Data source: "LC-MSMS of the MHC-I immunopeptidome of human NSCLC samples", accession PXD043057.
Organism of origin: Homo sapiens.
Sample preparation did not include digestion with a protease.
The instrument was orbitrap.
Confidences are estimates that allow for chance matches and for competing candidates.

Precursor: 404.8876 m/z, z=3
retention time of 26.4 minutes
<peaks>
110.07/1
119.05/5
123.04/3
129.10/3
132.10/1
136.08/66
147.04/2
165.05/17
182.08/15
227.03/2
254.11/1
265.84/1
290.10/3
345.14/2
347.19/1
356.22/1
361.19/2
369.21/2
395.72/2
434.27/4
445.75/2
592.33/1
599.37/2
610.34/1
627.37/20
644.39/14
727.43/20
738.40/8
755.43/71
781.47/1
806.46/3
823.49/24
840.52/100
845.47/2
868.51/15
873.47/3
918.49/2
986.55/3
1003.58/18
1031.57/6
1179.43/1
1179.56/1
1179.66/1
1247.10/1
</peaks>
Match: RRKGEQIYY
Match confidence: 99%
Theoretical neutral mass: 1211.6411 Da
Explained intensity: 76%
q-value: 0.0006
From protein: Lymphocyte antigen 86 (LY86, O95711)
Location: 114-122
Measured neutral mass: 1211.641 Da
Residues whose order the peaks leave open: R1-E5
Marked peaks: {"Y immonium": 136.08, "y1": 182.08, "y2": 345.14, "b6-H2O(2+)": 369.21, "a5": 599.37, "b5-NH3": 610.34, "b5": 627.37, "a6": 727.43, "b6-NH3": 738.40, "b6": 755.43, "a7": 840.52, "b7": 868.51, "a8": 1003.58, "b8": 1031.57}